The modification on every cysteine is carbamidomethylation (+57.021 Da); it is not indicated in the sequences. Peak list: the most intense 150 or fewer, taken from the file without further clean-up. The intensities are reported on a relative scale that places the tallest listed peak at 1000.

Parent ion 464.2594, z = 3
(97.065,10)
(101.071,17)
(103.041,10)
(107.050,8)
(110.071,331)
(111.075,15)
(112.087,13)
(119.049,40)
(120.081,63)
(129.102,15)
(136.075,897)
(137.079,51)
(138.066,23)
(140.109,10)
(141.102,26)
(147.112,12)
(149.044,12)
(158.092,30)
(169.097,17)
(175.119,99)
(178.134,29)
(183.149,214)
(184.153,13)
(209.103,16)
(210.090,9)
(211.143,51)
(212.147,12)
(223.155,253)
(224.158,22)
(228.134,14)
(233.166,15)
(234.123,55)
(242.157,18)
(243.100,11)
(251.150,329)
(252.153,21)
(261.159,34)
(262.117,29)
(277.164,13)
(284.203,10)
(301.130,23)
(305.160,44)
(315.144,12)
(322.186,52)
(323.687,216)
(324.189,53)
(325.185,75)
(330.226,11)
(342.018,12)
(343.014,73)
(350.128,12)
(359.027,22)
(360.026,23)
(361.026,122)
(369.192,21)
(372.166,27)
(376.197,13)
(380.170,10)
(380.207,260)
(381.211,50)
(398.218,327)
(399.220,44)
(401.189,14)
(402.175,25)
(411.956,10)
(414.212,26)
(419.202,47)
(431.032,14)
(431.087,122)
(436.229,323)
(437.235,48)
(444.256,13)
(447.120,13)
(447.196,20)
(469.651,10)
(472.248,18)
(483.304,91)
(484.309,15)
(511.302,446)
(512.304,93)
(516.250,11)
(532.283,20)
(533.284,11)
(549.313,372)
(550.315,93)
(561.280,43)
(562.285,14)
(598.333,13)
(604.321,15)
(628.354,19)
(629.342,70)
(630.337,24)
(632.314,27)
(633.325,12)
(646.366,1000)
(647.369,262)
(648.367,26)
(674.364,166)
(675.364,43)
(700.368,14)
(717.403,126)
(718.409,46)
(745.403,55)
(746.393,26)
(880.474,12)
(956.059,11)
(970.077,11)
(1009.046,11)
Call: HIFIYAPLNFR
Estimated confidence: very strong, 99%
PTMs: none
Formula: C69H99N17O14
Calculated mass: 1389.7557 Da
Error: +0.5 ppm
From protein: Cytidylate kinase (HMP0721_0230, E6MDZ7)
Protein positions: 126-136
Protein's organism: Pseudoramibacter alactolyticus
Precursor neutral mass: 1389.756 Da
Order not fixed by the main ion series: H1-I2
Peaks accounted for:
m/z 110.071: immonium H
m/z 111.075: immonium H iso1
m/z 112.087: immonium R-17
m/z 120.081: immonium F
m/z 136.075: immonium Y
m/z 137.079: immonium Y iso1
m/z 141.102: internal AP-28
m/z 158.092: y1-17
m/z 169.097: internal AP
m/z 175.119: y1
m/z 183.149: internal PL-28
m/z 184.153: internal PL-28 iso1
m/z 211.143: internal PL
m/z 212.147: internal PL iso1
m/z 223.155: a2
m/z 224.158: a2 iso1
m/z 228.134: internal LN
m/z 233.166: internal IF-28
m/z 234.123: internal NF-28
m/z 251.150: b2
m/z 252.153: b2 iso1
m/z 261.159: internal IF
m/z 262.117: internal NF
m/z 305.160: y2-17
m/z 322.186: y2
m/z 323.687: y5^2
m/z 324.189: y5^2 iso1
m/z 325.185: internal PLN
m/z 380.207: b3-18
m/z 381.211: b3-18 iso1
m/z 398.218: b3
m/z 399.220: b3 iso1
m/z 419.202: y3-17
m/z 436.229: y3
m/z 437.235: y3 iso1
m/z 483.304: a4
m/z 484.309: a4 iso1
m/z 511.302: b4
m/z 512.304: b4 iso1
m/z 532.283: y4-17
m/z 533.284: y4-17 iso1
m/z 549.313: y4
m/z 550.315: y4 iso1
m/z 629.342: y5-17
m/z 646.366: y5
m/z 647.369: y5 iso1
m/z 648.367: y5 iso2
m/z 674.364: b5
m/z 675.364: b5 iso1
m/z 717.403: y6
m/z 718.409: y6 iso1
m/z 745.403: b6
m/z 880.474: y7

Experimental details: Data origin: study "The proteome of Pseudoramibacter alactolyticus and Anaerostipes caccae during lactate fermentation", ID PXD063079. The study covers Anaerostipes caccae and Pseudoramibacter alactolyticus. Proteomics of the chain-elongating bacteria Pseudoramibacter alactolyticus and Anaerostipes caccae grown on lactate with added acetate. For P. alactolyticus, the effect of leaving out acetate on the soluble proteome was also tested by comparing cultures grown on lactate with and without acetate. Conditions of this sample: material: cells; time: mid-exponential phase. Proteolysis was carried out with trypsin. Instrument: Q Exactive; fragmentation: HCD.